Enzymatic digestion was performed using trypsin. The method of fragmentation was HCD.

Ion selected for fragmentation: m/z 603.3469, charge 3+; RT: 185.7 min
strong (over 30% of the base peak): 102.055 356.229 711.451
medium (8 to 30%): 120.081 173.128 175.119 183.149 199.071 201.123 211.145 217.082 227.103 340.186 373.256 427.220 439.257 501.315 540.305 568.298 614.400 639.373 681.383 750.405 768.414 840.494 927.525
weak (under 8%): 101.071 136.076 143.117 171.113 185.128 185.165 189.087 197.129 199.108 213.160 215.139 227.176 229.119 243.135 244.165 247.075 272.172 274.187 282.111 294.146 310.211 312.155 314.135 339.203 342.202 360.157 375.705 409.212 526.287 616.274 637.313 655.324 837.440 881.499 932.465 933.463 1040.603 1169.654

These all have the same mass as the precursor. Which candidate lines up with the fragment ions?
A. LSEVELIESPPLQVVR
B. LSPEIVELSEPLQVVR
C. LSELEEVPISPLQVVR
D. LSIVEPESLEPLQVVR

Choose B, LSPEIVELSEPLQVVR.

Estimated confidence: very high
Peak annotations: 101.07 = imm Q, 102.06 = imm E, 173.13 = a2, 175.12 = y1, 183.15 = internal-PL-CO, 185.17 = internal-IV-CO, 189.09 = internal-SE-CO, 199.07 = internal-SE-H2O, 199.11 = internal-PE-CO, 201.12 = b2, 211.15 = internal-PL, 213.16 = internal-IV, 215.14 = internal-EI-CO, 217.08 = internal-SE, 227.10 = internal-PE, 229.12 = internal-VE, 243.14 = internal-EI, 274.19 = y2, 314.14 = internal-SPE, 339.20 = internal-PLQ, 340.19 = internal-PEI, 342.20 = internal-EIV, 356.23 = y6(2+), 373.26 = y3, 409.21 = b4-H2O, 427.22 = b4, 439.26 = internal-PEIV, 501.32 = y4, 540.31 = b5, 568.30 = internal-PEIVE, 614.40 = y5, 639.37 = b6, 681.38 = internal-PEIVEL, 711.45 = y6, 750.41 = b7-H2O, 768.41 = b7, 840.49 = y7, 881.50 = b8, 927.53 = y8, 1040.60 = y9, 1169.65 = y10